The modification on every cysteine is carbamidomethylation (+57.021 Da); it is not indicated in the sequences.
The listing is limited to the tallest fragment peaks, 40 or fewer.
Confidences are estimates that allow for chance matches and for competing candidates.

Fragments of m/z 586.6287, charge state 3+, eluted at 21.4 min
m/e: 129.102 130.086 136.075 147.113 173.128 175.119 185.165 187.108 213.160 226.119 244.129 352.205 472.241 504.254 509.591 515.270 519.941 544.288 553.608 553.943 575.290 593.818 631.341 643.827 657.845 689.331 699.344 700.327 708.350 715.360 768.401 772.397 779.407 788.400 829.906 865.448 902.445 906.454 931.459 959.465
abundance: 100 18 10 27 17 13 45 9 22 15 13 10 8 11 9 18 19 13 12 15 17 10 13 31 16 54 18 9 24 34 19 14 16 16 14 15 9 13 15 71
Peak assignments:
ion	m/z
y1 +K	147.11
y5	631.34
y6 +H	768.40
y7 +Y	931.46
y11++	643.83
y12++ +E	708.35
y13++ +K	772.40
y13+++	515.27
y14++ +D	829.91
y14+++	553.61
b4	472.24
y1-H2O	129.10
y1-NH3	130.09
y12-H2O++	699.34
a2	187.11
immonium Y	136.08
y14+++ 13C	553.94
Candidates: {"VDKEGGIQYHENQIK": 0.90}
Modified residues: none
Precursor mass error: -5.8 ppm
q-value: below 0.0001

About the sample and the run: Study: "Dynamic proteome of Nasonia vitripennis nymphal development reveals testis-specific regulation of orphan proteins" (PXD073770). The sample material stems from Nasonia vitripennis. Digested with trypsin. MS used: Q Exactive HF.